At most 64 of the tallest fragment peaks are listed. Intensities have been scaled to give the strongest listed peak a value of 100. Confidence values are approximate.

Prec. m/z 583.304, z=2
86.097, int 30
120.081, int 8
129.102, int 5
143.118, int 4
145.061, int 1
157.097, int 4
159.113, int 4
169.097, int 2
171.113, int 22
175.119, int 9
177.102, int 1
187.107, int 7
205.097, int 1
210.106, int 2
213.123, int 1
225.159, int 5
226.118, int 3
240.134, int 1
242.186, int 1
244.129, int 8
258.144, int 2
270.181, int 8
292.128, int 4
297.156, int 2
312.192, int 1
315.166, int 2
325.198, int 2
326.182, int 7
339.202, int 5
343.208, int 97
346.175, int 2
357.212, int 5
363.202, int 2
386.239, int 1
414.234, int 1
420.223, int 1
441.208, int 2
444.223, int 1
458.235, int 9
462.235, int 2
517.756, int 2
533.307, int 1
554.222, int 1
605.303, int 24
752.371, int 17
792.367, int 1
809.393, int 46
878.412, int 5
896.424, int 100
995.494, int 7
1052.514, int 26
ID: LGVSGFFDPAR
Est. probability: 99%
Other candidates: none found
PTMs: none
Theoretical neutral mass: 1164.5928 Da
Matched intensity: 95%
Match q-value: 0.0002
Taxon: Candidatus Nitrosocaldus
Order not fixed by the main ion series: P9-A10
Marked peaks:
86.097, int 30 [immonium L/I]
120.081, int 8 [immonium F]
129.102, int 5 [int GV-CO]
143.118, int 4 [a2]
145.061, int 1 [int SG]
157.097, int 4 [int GV]
159.113, int 4 [int VS-CO]
169.097, int 2 [int PA]
171.113, int 22 [b2]
175.119, int 9 [y1]
177.102, int 1 [int GF-CO]
187.107, int 7 [int VS]
205.097, int 1 [int GF]
210.106, int 2 [?]
213.123, int 1 [?]
225.159, int 5 [?]
226.118, int 3 [int GVS-H2O]
240.134, int 1 [?]
242.186, int 1 [a3]
244.129, int 8 [int GVS]
258.144, int 2 [?]
270.181, int 8 [b3]
292.128, int 4 [int SGF]
297.156, int 2 [?]
312.192, int 1 [?]
315.166, int 2 [?]
325.198, int 2 [y3-H2O]
326.182, int 7 [y3-NH3]
339.202, int 5 [b4-H2O]
343.208, int 97 [y3]
346.175, int 2 [?]
357.212, int 5 [b4]
363.202, int 2 [?]
386.239, int 1 [a5]
414.234, int 1 [b5]
420.223, int 1 [?]
441.208, int 2 [y4-NH3]
444.223, int 1 [?]
458.235, int 9 [y4]
462.235, int 2 [?]
517.756, int 2 [y10-H2O++]
533.307, int 1 [?]
554.222, int 1 [?]
605.303, int 24 [y5]
752.371, int 17 [y6]
792.367, int 1 [y7-NH3]
809.393, int 46 [y7]
878.412, int 5 [y8-H2O]
896.424, int 100 [y8]
995.494, int 7 [y9]
1052.514, int 26 [y10]

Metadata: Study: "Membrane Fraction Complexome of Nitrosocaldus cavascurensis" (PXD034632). Sample source (organism): Candidatus Nitrosocaldus cavascurensis. Conditions of this sample: material: cell membrane fraction; medium: freshwater medium with 1 mM ammonium chloride and 1 mM pyruvate; setting: bioreactor batch culture at 68 °C, pH 7.0; extract: n-dodecyl-beta-D-maltoside solubilized membrane proteins, blue-native PAGE gel bands. The sample was digested using trypsin. Instrument = Q Exactive HF. Fragment m/z values are singly charged equivalents where a charge could be assigned, and as recorded otherwise.